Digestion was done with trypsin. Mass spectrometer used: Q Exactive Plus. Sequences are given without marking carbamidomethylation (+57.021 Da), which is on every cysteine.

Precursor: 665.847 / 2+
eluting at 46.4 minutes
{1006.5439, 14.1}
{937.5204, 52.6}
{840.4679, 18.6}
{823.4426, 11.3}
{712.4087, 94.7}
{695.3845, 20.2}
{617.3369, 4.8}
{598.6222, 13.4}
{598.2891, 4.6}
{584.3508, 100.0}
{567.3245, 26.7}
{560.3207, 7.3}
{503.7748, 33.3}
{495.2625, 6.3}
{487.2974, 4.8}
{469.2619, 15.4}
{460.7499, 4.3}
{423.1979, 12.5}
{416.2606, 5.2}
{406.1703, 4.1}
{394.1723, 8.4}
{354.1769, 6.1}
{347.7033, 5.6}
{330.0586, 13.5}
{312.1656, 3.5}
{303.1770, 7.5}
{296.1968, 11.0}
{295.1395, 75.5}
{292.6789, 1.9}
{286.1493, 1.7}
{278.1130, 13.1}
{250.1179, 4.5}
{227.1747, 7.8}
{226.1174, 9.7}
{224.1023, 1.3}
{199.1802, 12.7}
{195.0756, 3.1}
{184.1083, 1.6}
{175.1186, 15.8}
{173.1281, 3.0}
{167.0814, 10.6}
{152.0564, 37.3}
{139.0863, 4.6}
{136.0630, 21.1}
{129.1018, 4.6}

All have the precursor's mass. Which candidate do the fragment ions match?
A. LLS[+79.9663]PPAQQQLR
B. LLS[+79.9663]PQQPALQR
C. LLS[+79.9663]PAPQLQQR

Candidate B. A count of matched b and y ions gives 7 for A, 12 for B and 7 for C.

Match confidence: confident
Ion assignments: 175.1186 = y1 | 199.1802 = a2 | 226.1174 = internal-PQ | 227.1747 = b2 | 286.1493 = y2-NH3 | 292.6789 = y5^2 | 296.1968 = b3-H3PO4 | 303.1770 = y2 | 354.1769 = internal-PQQ | 394.1723 = b3 | 416.2606 = y3 | 460.7499 = y8-NH3^2 | 469.2619 = y8^2 | 487.2974 = y4 | 503.7748 = y9-H3PO4^2 | 560.3207 = y10-H3PO4^2 | 567.3245 = y5-NH3 | 584.3508 = y5 | 695.3845 = y6-NH3 | 712.4087 = y6 | 823.4426 = y7-NH3 | 840.4679 = y7 | 937.5204 = y8 | 1006.5439 = y9-H3PO4